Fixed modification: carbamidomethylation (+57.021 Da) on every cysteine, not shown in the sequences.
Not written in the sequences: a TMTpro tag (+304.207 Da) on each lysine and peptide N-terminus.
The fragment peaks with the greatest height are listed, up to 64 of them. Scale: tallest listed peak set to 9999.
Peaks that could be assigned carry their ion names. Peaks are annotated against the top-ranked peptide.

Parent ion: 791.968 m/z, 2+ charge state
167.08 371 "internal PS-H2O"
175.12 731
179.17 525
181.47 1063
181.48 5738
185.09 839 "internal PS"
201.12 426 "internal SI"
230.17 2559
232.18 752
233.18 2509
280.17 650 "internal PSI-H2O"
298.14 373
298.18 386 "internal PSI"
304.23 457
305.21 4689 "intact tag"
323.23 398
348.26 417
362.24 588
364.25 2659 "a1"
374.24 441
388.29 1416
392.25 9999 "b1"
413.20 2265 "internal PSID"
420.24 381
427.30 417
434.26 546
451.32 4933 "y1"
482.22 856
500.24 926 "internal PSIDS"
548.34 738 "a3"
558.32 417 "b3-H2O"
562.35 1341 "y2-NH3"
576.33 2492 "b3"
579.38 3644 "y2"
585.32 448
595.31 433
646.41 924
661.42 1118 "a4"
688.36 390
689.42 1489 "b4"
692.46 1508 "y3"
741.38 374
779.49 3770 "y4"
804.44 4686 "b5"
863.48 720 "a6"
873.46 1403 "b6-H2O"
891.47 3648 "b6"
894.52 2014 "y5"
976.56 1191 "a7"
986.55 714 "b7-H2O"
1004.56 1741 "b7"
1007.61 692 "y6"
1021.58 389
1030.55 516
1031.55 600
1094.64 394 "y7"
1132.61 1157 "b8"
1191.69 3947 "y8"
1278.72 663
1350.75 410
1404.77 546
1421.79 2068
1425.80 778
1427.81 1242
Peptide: SPSIDSIQK - near certain, 99%
Mods: only the fixed ones
Calculated monoisotopic mass: 1581.9223 Da
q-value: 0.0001
Precursor neutral mass: 1581.921 Da
Residues the ladder does not order: none

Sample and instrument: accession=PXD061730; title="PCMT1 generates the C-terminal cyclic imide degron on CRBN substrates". The study's record names Homo sapiens and Mus musculus. For digestion, trypsin was used. The instrument in this experiment was Orbitrap Eclipse; ions were fragmented by HCD.